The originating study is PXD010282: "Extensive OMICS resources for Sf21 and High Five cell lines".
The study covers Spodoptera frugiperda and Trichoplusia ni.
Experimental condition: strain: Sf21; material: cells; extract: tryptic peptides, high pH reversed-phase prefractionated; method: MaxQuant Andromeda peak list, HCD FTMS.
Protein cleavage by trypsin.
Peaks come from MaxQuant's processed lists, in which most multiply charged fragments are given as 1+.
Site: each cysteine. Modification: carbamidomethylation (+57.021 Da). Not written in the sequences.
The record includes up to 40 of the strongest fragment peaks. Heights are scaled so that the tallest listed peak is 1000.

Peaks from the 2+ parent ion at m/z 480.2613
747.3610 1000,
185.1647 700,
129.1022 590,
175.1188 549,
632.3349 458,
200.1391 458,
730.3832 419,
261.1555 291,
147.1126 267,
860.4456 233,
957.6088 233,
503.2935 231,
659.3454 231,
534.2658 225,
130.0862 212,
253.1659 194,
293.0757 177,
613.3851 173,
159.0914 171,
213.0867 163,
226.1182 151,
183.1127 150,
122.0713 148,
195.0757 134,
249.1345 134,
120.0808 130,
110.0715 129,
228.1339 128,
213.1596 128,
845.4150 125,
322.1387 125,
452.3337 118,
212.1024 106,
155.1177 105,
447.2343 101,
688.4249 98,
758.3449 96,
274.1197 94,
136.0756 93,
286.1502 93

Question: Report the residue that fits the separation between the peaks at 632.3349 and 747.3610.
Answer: The gap amounts to 115.0261; the matching residue is aspartate (D) at residue mass 115.0269.

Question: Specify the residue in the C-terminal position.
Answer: Arginine (R)

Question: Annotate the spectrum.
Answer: 175.12 y1 +R, 503.29 y4 +SLQ, 632.33 y5 +E, 747.36 y6 +D, 860.45 y7 +L, 213.16 b2 +VL, 286.15 y2-NH3, 185.16 a2

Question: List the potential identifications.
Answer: VLDESLQR
Probability: 0.99

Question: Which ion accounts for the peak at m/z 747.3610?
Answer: m/z 747.3610 is labelled y6, which refers to the last 6 residues (DESLQR), charge 1+.

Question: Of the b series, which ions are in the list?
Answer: b2.

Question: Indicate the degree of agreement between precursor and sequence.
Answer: The m/z should be 480.2615 in theory, so the error is -0.3 ppm.